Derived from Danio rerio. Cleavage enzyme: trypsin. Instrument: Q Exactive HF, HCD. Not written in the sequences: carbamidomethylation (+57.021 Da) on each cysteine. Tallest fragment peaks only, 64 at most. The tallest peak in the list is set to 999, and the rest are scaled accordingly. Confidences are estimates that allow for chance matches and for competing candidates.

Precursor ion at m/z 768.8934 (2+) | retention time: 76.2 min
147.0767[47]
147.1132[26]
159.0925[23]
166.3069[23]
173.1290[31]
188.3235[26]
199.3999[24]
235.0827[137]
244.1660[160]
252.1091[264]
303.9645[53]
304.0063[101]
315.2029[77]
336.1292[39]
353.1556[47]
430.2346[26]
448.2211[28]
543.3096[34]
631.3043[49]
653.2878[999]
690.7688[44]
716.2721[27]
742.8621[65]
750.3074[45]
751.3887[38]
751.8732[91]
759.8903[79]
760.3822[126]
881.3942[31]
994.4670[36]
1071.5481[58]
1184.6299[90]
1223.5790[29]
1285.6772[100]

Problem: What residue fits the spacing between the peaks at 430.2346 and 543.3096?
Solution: The gap equals 113.0750 and corresponds to leucine or isoleucine (L/I), which has a residue mass of 113.0841.

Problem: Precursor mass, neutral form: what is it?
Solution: Neutral mass = 2 × (m/z − 1.00728) = 1535.772 Da.

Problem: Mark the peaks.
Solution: 147.1132 (y1) | 244.1660 (y2) | 315.2029 (y3) | 430.2346 (y4) | 543.3096 (y5) | 1071.5481 (y9) | 1184.6299 (y10) | 1285.6772 (y11) | 252.1091 (b2) | 353.1556 (b3) | 881.3942 (b7) | 994.4670 (b8) | 235.0827 (b2-NH3) | 336.1292 (b3-NH3) | 759.8903 (precursor-H2O^2) | 760.3822 (precursor-NH3^2) | 159.0925 (W immonium)

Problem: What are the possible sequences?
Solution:
1) NHTLNDWLLDAPK, 0.99

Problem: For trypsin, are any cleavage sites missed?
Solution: It has none.

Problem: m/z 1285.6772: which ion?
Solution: m/z 1285.6772 is assigned as y11, that is, the last 11 residues (TLNDWLLDAPK), charge 1+.